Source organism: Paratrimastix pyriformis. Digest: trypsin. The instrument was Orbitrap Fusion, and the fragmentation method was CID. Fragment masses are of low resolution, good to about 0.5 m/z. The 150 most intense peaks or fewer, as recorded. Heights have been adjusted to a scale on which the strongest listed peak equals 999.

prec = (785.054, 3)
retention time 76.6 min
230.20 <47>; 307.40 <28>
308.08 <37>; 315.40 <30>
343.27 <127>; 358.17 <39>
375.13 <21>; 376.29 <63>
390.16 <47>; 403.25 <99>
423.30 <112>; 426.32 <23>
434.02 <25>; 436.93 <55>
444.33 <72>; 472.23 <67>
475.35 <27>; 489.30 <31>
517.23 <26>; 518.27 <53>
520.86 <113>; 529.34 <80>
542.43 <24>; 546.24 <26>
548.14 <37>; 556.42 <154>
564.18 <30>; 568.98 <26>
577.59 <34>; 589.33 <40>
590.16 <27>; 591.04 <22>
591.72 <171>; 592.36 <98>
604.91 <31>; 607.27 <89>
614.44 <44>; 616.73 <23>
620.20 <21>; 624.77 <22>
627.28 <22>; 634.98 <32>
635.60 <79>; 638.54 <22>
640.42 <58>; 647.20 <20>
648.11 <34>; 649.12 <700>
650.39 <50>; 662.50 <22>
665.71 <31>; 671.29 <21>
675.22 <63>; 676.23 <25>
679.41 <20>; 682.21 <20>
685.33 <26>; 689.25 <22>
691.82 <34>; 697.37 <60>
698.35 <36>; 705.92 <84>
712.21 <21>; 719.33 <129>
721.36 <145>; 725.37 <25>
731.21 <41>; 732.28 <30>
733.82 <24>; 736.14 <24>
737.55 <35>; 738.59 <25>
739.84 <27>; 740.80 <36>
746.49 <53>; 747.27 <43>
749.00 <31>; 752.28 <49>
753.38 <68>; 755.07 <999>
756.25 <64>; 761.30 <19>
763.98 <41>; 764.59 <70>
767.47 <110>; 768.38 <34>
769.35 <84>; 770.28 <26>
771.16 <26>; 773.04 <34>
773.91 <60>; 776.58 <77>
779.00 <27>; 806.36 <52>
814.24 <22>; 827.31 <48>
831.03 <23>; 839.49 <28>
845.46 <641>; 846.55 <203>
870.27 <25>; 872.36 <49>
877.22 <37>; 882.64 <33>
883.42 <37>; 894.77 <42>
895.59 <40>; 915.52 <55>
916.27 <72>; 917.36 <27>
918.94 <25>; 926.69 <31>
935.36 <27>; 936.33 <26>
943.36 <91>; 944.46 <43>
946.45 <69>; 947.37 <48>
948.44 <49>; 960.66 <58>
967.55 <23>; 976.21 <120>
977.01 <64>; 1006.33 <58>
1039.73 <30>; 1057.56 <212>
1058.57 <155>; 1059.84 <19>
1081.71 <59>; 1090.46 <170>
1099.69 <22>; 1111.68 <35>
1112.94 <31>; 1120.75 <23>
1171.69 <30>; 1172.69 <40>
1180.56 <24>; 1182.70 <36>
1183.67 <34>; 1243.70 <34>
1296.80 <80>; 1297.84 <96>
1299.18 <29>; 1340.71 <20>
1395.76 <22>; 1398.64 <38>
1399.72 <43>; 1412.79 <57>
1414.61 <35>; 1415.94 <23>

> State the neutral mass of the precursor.
That works out to 2352.140 Da: (m/z − 1.00728) × 3.

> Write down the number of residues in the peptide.
Peptide length = 19 residues.

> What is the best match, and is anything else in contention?
[TMT6plex]-LRDEEAPAANPDPTEDLDR
Match confidence: 99%

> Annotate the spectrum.
b1 343.27, y3 403.25, y7 2+ 423.30, y4 518.27, b7 2+ or y9-NH3 2+ 520.86, b8 2+ 556.42, b9 2+ 591.72, b3 614.44, b10 2+ 649.12, y13 2+ 705.92, b12 2+ 755.07, y7 845.46, y7 M+1 846.55, y8-NH3 or b6 943.36, b16 2+ 976.21, y9 1057.56, y9 M+1 1058.57, b18 2+ 1090.46, b8 1111.68, b9 1182.70, b9 M+1 1183.67, b10 1296.80

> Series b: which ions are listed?
b1, b3, b8, b9, b10, b12, b16 and b18.